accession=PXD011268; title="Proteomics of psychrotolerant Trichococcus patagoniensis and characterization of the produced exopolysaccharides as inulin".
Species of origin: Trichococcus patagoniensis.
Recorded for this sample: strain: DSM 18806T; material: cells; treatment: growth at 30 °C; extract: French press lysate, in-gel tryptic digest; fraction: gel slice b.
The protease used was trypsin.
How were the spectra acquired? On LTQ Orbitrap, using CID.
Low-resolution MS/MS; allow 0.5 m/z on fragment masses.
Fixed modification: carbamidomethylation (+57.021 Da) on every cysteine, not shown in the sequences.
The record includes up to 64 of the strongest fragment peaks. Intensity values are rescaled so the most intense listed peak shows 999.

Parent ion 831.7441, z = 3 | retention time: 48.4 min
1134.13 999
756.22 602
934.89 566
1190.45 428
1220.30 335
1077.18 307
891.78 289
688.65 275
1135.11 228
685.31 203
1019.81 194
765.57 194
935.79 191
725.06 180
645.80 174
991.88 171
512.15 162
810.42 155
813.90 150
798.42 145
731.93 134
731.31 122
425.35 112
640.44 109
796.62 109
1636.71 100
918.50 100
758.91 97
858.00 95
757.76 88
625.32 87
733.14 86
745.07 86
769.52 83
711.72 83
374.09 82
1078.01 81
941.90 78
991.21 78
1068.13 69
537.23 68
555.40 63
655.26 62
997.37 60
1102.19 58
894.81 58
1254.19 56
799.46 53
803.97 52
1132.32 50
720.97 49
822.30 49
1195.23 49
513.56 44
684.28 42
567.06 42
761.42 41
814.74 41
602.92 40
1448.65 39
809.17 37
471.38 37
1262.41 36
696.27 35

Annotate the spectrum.
b5 (512.15), b6 (625.32), y12++ (725.06), y19+++ (756.22), y13++ (798.42), b14++ (810.42), y14++ (891.78), y15++ (934.89), y16++ (991.88), y17++ (1019.81), y18++ (1077.18), y19++ (1134.13), y20++ (1190.45), y12 (1448.65)

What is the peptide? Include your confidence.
{"IIIDGISWFGCEIDDEKNNVR": "high, 99%"}

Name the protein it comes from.
Acetate kinase (ackA, A0A2T5IR71), residues 342 to 362.

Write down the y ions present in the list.
y12, y13, y14, y15, y16, y17, y18, y19 and y20.